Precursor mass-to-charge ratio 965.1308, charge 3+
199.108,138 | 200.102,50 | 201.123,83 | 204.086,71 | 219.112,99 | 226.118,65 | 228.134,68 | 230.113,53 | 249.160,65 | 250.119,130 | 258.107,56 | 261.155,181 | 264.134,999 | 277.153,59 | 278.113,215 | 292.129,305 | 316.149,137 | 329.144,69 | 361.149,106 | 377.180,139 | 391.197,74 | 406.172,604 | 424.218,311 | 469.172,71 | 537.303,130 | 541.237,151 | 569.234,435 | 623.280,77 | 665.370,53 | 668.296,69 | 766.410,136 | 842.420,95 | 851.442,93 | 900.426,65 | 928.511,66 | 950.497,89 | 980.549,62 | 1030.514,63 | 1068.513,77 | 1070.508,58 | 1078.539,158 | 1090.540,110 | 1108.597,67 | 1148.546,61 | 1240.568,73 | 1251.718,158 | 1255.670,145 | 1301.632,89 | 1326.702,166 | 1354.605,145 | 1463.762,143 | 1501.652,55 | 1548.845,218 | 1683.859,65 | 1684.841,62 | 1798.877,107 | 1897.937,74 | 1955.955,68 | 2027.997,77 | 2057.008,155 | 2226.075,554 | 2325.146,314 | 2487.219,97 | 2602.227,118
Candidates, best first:
1. (cam)-AYNYVAQEVDGYHAFQTLTQIYNK	0.75
Labelled peaks:
200.102: internal AQ
219.112: internal AF
230.113: internal QT
249.160: internal IY-CO
250.119: internal YN-CO
258.107: internal QE
261.155: y2+
264.134: a2+
277.153: internal IY
278.113: internal YN
292.129: b2+
329.144: internal AQE
377.180: internal NYV
391.197: internal IYN
406.172: b3+
424.218: y3+
537.303: y4+
541.237: a4+
569.234: b4+
668.296: b5+
766.410: y6+
842.420: y14++
980.549: y8+
1108.597: y9+
1255.670: y10+
1301.632: y22++
1326.702: y11+
1463.762: y12+
1683.859: y14+
1798.877: y15+
1897.937: y16+
2226.075: y19+
2325.146: y20+
2602.227: y22+

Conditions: The material is from Mus musculus. The study asks how deficiency of insulin-degrading enzyme (IDE) affects protein homeostasis and the unfolded protein response in pancreatic beta cells. Islets from three IDE knockout and three wild-type non-obese diabetic (NOD) mice were compared by label-free proteomics, each sample injected three times. Conditions of this sample: strain: NOD; material: pancreatic islets. Proteolysis: trypsin. MS used: timsTOF. Fragment peaks have been charge-reduced to 1+ wherever their charge could be determined.